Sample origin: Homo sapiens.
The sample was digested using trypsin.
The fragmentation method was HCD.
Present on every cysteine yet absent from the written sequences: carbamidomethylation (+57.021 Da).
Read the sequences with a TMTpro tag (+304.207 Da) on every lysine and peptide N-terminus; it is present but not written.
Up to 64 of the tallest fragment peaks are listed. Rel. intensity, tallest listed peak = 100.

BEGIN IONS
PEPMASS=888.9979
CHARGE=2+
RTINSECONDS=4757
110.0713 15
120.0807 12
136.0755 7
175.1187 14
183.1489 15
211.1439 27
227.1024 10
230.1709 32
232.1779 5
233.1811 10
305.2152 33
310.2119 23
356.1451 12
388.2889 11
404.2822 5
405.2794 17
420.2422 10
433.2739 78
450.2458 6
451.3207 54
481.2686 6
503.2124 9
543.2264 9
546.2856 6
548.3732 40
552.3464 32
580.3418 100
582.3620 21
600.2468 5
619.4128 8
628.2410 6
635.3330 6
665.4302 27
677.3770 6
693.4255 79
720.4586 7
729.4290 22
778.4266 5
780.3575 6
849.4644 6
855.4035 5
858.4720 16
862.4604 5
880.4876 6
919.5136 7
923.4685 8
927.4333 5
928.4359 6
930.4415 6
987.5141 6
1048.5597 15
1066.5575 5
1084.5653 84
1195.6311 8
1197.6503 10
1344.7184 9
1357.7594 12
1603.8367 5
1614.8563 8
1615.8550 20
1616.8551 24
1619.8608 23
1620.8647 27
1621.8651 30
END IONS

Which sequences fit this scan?
QFLPEEFMK (secure)

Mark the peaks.
580.3418 (b2), 1084.5653 (y6), 693.4255 (b3), 433.2739 (b1), 451.3207 (y1), 305.2152 (whole tag), 552.3464 (a2), 211.1439 (int LP), 665.4302 (a3), 729.4290 (y3), 582.3620 (y2), 405.2794 (a1), 858.4720 (y4), 1048.5597 (b6), 183.1489 (int LP-28), 356.1451 (int PEE), 120.0807 (imm F), 227.1024 (int PE), 1197.6503 (y7), 1344.7184 (y8), 503.2124 (int PEEF), 1195.6311 (b7), 919.5136 (b5), 880.4876 (prec-17^2), 987.5141 (y5), 1066.5575 (y6-18)